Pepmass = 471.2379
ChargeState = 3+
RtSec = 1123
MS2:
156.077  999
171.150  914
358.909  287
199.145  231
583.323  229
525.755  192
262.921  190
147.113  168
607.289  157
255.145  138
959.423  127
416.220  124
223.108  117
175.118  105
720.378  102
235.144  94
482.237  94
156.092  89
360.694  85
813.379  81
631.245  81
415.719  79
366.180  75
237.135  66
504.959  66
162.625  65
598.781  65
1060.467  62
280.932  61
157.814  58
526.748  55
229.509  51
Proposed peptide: VVYSDQHSIQVH
Posterior probability: 0.99
Alternative assignments: none
Modified residues: none; Chemical formula: C62H94N18O20; Backbone bonds with an ion: 7 of 11; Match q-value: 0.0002; Residues the ladder does not order: D5-Q6, S8-Q10
Peak assignments: y1+ (156.077); a2+ (171.150); b2+ (199.145); y2-H2O+ (237.135); y2+ (255.145); y6++ (360.694); y3-NH3+ (366.180); y7-H2O++ (415.719); y8++ (482.237); y9++ (525.755); y5+ (583.323); y10-NH3++ (598.781); y10++ (607.289); y6+ (720.378)

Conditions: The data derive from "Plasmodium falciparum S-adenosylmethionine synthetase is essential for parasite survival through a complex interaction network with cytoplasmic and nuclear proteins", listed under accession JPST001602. Experimental condition: organism: Plasmodium falciparum; strain: NF54; extract: streptavidin pull-down of biotinylated proteins; method: nanoLC-MS/MS Orbitrap Exploris 480 DDA positive mode. Digestion was done with trypsin. For these spectra the fragmentation method was HCD.